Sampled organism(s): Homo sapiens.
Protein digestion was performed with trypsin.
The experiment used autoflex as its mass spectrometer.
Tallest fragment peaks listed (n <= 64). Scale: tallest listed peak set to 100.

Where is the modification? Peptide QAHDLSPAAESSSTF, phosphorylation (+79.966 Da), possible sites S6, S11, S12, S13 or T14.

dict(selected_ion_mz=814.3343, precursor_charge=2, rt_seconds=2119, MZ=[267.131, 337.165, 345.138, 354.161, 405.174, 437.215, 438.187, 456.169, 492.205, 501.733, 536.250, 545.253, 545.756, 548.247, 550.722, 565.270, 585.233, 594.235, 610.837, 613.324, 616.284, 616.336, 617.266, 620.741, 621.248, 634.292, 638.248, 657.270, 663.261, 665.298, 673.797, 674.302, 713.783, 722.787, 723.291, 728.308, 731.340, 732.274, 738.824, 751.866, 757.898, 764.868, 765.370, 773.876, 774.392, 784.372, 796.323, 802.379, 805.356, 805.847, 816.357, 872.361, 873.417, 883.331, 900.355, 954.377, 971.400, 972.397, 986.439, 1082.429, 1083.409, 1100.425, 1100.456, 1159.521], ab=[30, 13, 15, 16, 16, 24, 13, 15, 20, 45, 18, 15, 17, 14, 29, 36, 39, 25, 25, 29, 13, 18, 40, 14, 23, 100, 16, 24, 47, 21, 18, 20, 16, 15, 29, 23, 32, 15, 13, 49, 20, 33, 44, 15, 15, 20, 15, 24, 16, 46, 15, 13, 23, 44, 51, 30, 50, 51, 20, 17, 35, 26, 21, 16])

The site is S6, and the peptide is written QAHDLS[+79.9663]PAAESSSTF. ion(s): b10^2+ at 550.722, b8 at 900.355 and b9 at 971.400 | fits: S6 | does not fit: S11. Compatible with b10^2+ at 550.722, b8 at 900.355 and b9 at 971.400: S6. Not compatible: S12. ion(s): b10^2+ at 550.722, b8 at 900.355 and b9 at 971.400 | fits: S6 | does not fit: S13.

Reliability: 99%
Interpreted peaks: y2 267.131; y3 354.161; y6 657.270; y7 728.308; b3 337.165; b5 565.270; b6 732.274; b8 900.355; b9 971.400; b10 1100.456; b10^2+ 550.722; b11^2+ 594.235; b5-NH3 548.247; b6-H3PO4 634.292; b7-H3PO4 731.340; b8-H3PO4 802.379; b8-NH3 883.331; b9-H3PO4 873.417; b9-NH3 954.377; b9-H3PO4^2+ 437.215; b10-H2O 1082.429; b10-NH3 1083.409; b10-H3PO4^2+ 501.733; b11-H3PO4^2+ 545.253; b11-H2O^2+ 585.233; b14-H2O^2+ 722.787; b14-NH3^2+ 723.291; a8 872.361; b11-H3PO4^2+ M+1 545.756; b9 M+1 972.397